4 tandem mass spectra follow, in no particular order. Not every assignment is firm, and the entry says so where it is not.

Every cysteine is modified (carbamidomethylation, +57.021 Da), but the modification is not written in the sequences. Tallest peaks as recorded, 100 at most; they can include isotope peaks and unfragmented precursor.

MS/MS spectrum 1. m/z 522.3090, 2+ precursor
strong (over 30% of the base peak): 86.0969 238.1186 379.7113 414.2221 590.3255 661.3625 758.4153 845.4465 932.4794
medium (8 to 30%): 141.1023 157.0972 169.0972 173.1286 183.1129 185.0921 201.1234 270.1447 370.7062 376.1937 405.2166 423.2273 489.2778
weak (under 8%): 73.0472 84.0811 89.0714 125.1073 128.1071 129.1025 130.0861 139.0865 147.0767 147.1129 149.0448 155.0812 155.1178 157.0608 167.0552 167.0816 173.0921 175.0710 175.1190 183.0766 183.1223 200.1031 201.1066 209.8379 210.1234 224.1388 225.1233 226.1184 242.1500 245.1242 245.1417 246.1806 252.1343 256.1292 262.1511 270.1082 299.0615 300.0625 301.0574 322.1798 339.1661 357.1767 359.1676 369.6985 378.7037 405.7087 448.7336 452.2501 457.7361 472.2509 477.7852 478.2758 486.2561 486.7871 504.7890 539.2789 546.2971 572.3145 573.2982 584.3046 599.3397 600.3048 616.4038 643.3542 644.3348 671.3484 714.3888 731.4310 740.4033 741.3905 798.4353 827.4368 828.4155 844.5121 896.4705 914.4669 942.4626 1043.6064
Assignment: AQLDKEIVK
Confidence: 65%
Identified fragments:
ion	m/z
imm K-NH3	84.0811
imm L/I	86.0969
y(1)-H2O	129.1025
y(1)-NH3	130.0861
y(1)	147.1129
b(2)-NH3	183.0766
b(2)	200.1031
b(2) iso1	201.1066
y(2)	246.1806
b(5)-NH3++	270.1447
y(8)-H2O++	477.7852
y(8)-NH3++	478.2758
y(8)++	486.7871
b(5)-NH3	539.2789
y(5)	616.4038
y(6)	731.4310
b(7)	798.4353
y(7)	844.5121
prec	1043.6064

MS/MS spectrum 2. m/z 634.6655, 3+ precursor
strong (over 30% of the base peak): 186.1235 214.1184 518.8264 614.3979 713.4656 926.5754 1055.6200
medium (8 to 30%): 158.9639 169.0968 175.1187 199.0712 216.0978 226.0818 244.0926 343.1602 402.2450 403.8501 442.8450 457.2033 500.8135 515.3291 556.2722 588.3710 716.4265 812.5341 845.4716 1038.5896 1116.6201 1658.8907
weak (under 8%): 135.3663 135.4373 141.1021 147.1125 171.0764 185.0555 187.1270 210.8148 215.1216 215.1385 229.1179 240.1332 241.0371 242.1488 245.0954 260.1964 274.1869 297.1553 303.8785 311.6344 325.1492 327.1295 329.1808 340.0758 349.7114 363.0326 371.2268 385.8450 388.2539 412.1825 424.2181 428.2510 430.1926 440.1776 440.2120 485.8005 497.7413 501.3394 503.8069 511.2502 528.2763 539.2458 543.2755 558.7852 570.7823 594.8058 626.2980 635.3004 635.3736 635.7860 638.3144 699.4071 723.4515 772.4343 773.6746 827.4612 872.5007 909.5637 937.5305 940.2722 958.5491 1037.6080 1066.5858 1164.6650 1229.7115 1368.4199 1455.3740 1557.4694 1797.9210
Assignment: NEN[Deamidated]GEKIGTIEQSLQIK
Confidence: 90%
Identified fragments:
ion	m/z
y(1)	147.1125
a(2)	216.0978
b(2)-H2O	226.0818
b(2)	244.0926
b(2) iso1	245.0954
y(2)	260.1964
y(6)-H2O++	349.7114
y(3)-NH3	371.2268
y(3)	388.2539
y(4)	501.3394
y(5)	588.3710
y(6)-NH3	699.4071
y(6)	716.4265
y(14)++	772.4343
y(7)-H2O	827.4612
y(7)	845.4716
y(8)	958.5491
y(10)	1116.6201
y(11)	1229.7115
y(15)	1658.8907

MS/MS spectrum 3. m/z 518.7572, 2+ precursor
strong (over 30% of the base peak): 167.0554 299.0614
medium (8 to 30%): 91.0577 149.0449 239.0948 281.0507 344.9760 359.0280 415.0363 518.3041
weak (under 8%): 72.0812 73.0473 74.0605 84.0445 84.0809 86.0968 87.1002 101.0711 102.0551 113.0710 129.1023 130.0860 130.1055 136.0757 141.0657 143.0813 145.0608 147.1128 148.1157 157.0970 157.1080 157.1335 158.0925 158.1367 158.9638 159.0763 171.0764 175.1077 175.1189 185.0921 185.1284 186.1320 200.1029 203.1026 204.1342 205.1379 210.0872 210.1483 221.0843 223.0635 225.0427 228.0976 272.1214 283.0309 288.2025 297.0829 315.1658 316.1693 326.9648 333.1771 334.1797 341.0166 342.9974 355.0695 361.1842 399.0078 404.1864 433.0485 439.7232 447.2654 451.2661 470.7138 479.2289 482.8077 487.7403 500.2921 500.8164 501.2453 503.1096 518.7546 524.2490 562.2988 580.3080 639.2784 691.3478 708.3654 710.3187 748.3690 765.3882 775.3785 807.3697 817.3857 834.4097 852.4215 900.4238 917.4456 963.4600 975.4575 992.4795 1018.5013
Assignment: TT[Dehydrated]SGQEYIR
Confidence: 35%
Could also be: T[Dehydrated]TSGQEYIR (5%)
Identified fragments for the leading candidate:
ion	m/z
a(1)	74.0605
imm E-H2O	84.0445
imm L/I	86.0968
imm L/I iso1	87.1002
imm Q	101.0711
imm E	102.0551
imm Y	136.0757
a(2)	157.0970
y(1)-H2O	157.1080
y(1)-NH3	158.0925
y(1)	175.1189
b(2)	185.0921
b(3)	272.1214
y(2)	288.2025
y(3)	451.2661
prec++	518.7546
y(4)-H2O	562.2988
y(4)	580.3080
y(5)	708.3654
y(6)-NH3	748.3690
y(6)	765.3882
y(7)-H2O	834.4097
y(7)	852.4215
y(8)-H2O	917.4456

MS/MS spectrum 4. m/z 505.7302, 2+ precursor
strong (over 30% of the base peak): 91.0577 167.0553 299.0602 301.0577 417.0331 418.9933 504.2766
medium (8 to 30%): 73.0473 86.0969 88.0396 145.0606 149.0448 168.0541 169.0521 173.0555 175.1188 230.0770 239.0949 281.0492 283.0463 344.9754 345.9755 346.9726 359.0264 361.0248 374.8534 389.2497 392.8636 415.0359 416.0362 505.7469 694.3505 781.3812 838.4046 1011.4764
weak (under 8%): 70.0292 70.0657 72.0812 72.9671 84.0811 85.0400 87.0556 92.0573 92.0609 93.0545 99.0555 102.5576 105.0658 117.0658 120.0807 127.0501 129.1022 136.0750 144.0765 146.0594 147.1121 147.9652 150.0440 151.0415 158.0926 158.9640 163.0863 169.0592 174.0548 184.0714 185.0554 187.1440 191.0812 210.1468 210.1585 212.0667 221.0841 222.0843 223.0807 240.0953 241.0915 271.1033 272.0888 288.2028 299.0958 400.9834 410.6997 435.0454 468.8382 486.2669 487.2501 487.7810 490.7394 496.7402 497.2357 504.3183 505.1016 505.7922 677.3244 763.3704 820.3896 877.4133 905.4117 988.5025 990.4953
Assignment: DGGSW[Trp->Kynurenin]DTLR
Confidence: 90%
Identified fragments:
ion	m/z
imm L/I	86.0969
a(1)	88.0396
a(2)	145.0606
y(1)-NH3	158.0926
b(2)	173.0555
y(1)	175.1188
b(3)-H2O	212.0667
b(3)	230.0770
y(2)	288.2028
b(4)-H2O	299.0958
y(3)	389.2497
y(7)-H2O++	410.6997
y(4)-H2O	486.2669
y(4)-NH3	487.2501
y(5)-NH3	677.3244
y(5)	694.3505
y(6)-H2O	763.3704
y(6)	781.3812
y(7)-H2O	820.3896
y(7)	838.4046
y(8)-H2O	877.4133

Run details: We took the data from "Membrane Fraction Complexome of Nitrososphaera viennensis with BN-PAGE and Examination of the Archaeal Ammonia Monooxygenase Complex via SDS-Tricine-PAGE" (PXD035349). Taxonomy: Nitrososphaera viennensis EN76. Membrane fractions were isolated by ultracentrifugation, solubilised with DDM and separated by 3-12% BN-PAGE or 15% SDS-Tricine-PAGE. Gel bands were reduced, alkylated and digested with trypsin, chymotrypsin or GluC, then desalted on C18 StageTips. Analysis by nanoLC-MS/MS on a Q Exactive HF-X with HCD. Proteolysis was carried out with trypsin. Charge deconvolution was applied to those fragments whose charge was readable.